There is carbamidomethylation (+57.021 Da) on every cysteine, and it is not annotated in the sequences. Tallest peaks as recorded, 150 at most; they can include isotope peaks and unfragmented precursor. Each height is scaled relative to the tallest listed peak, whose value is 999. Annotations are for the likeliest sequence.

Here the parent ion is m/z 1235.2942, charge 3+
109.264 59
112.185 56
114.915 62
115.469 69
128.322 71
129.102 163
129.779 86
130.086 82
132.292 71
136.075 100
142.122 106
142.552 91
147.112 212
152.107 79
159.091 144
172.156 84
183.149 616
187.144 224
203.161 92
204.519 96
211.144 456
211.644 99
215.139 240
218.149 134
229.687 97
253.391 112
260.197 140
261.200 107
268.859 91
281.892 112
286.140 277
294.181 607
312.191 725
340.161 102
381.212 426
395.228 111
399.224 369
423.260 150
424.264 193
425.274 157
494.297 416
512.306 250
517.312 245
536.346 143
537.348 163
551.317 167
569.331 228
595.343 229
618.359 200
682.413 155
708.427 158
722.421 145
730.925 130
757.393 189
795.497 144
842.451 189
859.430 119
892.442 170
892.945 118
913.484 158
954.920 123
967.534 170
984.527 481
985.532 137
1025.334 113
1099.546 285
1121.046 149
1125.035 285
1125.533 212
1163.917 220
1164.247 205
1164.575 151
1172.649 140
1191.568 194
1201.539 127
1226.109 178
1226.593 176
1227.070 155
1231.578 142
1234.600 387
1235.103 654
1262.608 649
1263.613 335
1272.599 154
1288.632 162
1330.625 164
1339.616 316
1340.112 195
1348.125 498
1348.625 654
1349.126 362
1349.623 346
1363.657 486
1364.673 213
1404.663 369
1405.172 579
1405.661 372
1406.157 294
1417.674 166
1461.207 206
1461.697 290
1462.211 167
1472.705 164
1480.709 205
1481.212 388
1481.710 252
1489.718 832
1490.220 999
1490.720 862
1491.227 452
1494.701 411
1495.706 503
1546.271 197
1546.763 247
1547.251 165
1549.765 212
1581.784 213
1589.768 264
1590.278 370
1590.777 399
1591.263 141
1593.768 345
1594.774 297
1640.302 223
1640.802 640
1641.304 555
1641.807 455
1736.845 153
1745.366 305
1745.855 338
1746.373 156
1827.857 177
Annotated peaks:
- y1 +K, 147.112
- y2 +A, 218.149
- y4 +WI, 517.312
- y5 +T, 618.359
- y7 +SH, 842.451
- y8 +A, 913.484
- y9 +A, 984.527
- y10 +D, 1099.546
- y11 +Y, 1262.608
- y12 +T, 1363.657
- y25^2+, 1348.125
- y26^2+ +I, 1404.663
- y27^2+ +I, 1461.207
- y28^2+ +G, 1489.718
- y29^2+ +I, 1546.271
- y30^2+ +S, 1589.768
- y31^2+ +T, 1640.302
- y33^2+ +PI, 1745.366
- y33^3+, 1163.917
- b2 +LT, 215.139
- b3 +P, 312.191
- b4 +I, 425.274
- y1-H2O, 129.102
- y1-NH3, 130.086
- y19-H2O^2+, 1125.035
- y25-NH3^2+, 1339.616
- y28-H2O^2+, 1480.709
- y33-NH3^2+, 1736.845
- b3-H2O, 294.181
- b6-H2O, 595.343
- b7-H2O, 708.427
- a2, 187.144
- int. PI-CO, 183.149
- int. PI, 211.144
- int. IGD, 286.140
- int. PITS, 399.224
- int. PITSI, 512.306
- int. PITSIG, 569.331
- immonium Y, 136.075
- immonium W, 159.091
- y9 isotope, 985.532
- y19-H2O^2+ isotope, 1125.533
- y33^3+ isotope, 1164.247
- y33^3+ 2nd isotope, 1164.575
- y11 isotope, 1263.613
- y25-NH3^2+ isotope, 1340.112
- y25^2+ isotope, 1348.625
- y25^2+ 2nd isotope, 1349.126
- y25^2+ 3rd isotope, 1349.623
- y26^2+ isotope, 1405.172
- y26^2+ 2nd isotope, 1405.661
- y26^2+ 3rd isotope, 1406.157
- y27^2+ isotope, 1461.697
- y27^2+ 2nd isotope, 1462.211
- y28-H2O^2+ isotope, 1481.212
- y28-H2O^2+ 2nd isotope, 1481.710
- y28^2+ isotope, 1490.220
- y28^2+ 2nd isotope, 1490.720
- y28^2+ 3rd isotope, 1491.227
- y29^2+ isotope, 1546.763
- y30^2+ isotope, 1590.278
- y30^2+ 2nd isotope, 1590.777
- y31^2+ isotope, 1640.802
- y31^2+ 2nd isotope, 1641.304
- y31^2+ 3rd isotope, 1641.807
- y33^2+ isotope, 1745.855
Peptide matches:
1. LTPITSIGIIGDAAGGWDKDIVM(+15.99)TYDAASHTWIAK: likely
2. LTPITSIGIIGDAAGGW(+15.99)DKDIVMTYDAASHTWIAK: long shot
Precursor neutral mass: 3702.861 Da

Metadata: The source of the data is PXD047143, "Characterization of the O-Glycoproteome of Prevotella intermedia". The sample material stems from Prevotella intermedia ATCC 25611 = DSM 20706. Sample details: strain: ATCC 25611. The protease here was trypsin. These spectra were measured on Orbitrap Fusion Lumos.